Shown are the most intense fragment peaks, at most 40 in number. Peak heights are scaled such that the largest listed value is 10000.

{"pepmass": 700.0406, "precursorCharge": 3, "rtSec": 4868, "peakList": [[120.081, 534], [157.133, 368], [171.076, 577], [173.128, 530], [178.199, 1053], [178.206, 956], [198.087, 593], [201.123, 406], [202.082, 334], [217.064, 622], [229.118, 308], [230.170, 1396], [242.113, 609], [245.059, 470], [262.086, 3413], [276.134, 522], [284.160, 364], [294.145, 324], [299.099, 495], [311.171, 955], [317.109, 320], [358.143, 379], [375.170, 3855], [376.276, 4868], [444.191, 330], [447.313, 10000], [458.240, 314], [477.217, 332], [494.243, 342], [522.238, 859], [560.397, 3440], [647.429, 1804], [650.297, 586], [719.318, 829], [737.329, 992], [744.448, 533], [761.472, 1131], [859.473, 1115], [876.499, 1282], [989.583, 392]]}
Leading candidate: M[Oxidation]NLFQSITSALDNSLAK[TMT6plex] (99%)
Formula: C88[13C]4H153N22[15N]O30S; Monoisotopic mass: 2097.0979 Da; Cleavages seen: 12 of 16; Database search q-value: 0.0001; Protein match: 2-oxoisovalerate dehydrogenase subunit beta, mitochondrial (Bckdhb, Q6P3A8); Position in protein: 69-85; Observed mass: 2097.100 Da; Stretches of unproven order: M1-N2, I7-A10
Annotated peaks: {"120.08": "immonium F", "173.13": "int SI-CO", "198.09": "b_2-CH4SO", "201.12": "int SI", "202.08": "int NS", "229.12": "int LD", "230.17": "whole tag", "245.06": "b_2-NH3", "262.09": "b_2", "276.13": "int FQ", "299.10": "int DNS-H2O", "311.17": "b_3-CH4SO", "317.11": "int DNS", "358.14": "b_3-NH3", "375.17": "b_3", "376.28": "y_1", "447.31": "y_2", "458.24": "b_4-CH4SO", "494.24": "a_4", "522.24": "b_4", "560.40": "y_3", "647.43": "y_4", "650.30": "b_5", "719.32": "b_6-H2O", "737.33": "b_6", "744.45": "y_5-NH3", "761.47": "y_5", "859.47": "y_6-NH3", "876.50": "y_6", "989.58": "y_7"}

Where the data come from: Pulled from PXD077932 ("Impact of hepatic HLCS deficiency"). Sample source (organism): Mus musculus. The sample: run type: fraction series; material: liver; genotype: Hlcs floxed; time: 24 h fasted; tmt mix: eGFP-injected control and iCre-injected Hlcs liver knockout; fraction: 10. The digesting enzyme was trypsin. The measurements used Orbitrap Fusion Lumos as the mass spectrometer and HCD for fragmentation.